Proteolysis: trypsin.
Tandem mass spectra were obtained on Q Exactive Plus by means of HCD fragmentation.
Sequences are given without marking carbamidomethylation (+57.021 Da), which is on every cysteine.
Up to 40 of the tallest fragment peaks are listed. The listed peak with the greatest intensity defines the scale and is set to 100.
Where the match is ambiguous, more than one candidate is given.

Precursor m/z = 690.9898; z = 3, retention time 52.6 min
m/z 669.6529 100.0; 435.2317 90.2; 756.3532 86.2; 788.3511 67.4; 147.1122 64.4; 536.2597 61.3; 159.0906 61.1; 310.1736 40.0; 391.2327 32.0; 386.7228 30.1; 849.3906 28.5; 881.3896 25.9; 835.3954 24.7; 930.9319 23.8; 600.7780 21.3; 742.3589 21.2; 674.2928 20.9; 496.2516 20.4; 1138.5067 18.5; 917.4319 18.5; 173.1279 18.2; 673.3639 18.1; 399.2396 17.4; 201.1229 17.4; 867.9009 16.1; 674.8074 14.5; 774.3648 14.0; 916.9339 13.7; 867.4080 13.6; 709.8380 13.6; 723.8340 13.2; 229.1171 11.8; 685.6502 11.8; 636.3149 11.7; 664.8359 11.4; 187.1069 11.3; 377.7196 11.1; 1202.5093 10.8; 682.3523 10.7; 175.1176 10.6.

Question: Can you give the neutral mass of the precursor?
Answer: Neutral mass: 2069.948 Da; formula: (m/z − 1.00728) × 3.

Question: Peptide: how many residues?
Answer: 17 amino acid residues.

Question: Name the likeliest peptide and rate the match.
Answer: REGGVVRN[+0.9840]SDEM[+15.9949]VEWYK
Assignment confidence: very high
Other possibilities: none

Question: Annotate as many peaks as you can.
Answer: 147.1122 -> y1; 310.1736 -> y2; 496.2516 -> y3; 1202.5093 -> y9; 377.7196 -> b7²⁺; 435.2317 -> b8²⁺; 536.2597 -> b10²⁺; 600.7780 -> b11²⁺; 674.2928 -> b12²⁺; 723.8340 -> b13²⁺; 788.3511 -> b14²⁺; 881.3896 -> b15²⁺; 669.6529 -> p-CH4SO³⁺; 201.1229 -> internal VE-CO; 229.1171 -> internal VE; 159.0906 -> imm. W

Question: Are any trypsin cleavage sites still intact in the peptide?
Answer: Count: 2. Location: after R1 and R7.

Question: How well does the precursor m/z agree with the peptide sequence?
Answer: That is an error of 0.0 ppm, since the calculated m/z is 690.9898.

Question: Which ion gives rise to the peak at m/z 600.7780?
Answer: The ion observed at m/z 600.7780 is b11²⁺. It represents the first 11 residues (REGGVVRNSDE), charge 2+.

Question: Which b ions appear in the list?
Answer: b7, b8, b10, b11, b12, b13, b14 and b15.